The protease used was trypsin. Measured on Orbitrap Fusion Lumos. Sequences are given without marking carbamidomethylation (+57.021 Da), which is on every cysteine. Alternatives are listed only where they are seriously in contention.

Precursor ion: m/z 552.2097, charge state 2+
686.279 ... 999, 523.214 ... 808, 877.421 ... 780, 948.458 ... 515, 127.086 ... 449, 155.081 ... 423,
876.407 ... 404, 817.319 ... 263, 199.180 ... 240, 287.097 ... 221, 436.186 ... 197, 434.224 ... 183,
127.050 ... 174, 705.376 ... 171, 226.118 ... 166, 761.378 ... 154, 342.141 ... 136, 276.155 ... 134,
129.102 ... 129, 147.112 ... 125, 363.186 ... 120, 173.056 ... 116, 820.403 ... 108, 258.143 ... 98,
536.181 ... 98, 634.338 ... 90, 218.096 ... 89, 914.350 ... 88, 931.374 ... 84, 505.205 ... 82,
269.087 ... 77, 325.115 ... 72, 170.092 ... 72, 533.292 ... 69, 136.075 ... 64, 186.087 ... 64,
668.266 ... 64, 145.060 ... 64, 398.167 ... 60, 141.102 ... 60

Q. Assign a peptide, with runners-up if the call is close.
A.
1) GDNMYSCEK, probability 0.99

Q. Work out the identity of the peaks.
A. y1-H2O at 129.102; Y immonium at 136.075; a2 at 145.060; y1 at 147.112; b2 at 173.056; y2-H2O at 258.143; b3-H2O at 269.087; y2 at 276.155; b3 at 287.097; y3 at 436.186; y4-H2O at 505.205; y4 at 523.214; y5-H2O at 668.266; y5 at 686.279; y6 at 817.319; y7-NH3 at 914.350; y7 at 931.374

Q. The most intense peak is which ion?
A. That's y5 at m/z 686.279, in other words the last 5 residues (YSCEK), charge 1+.

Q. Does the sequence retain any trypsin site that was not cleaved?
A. Missed sites: 0.

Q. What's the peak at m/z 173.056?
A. The signal at m/z 173.056 is annotated b2: the first 2 residues (GD), charge 1+.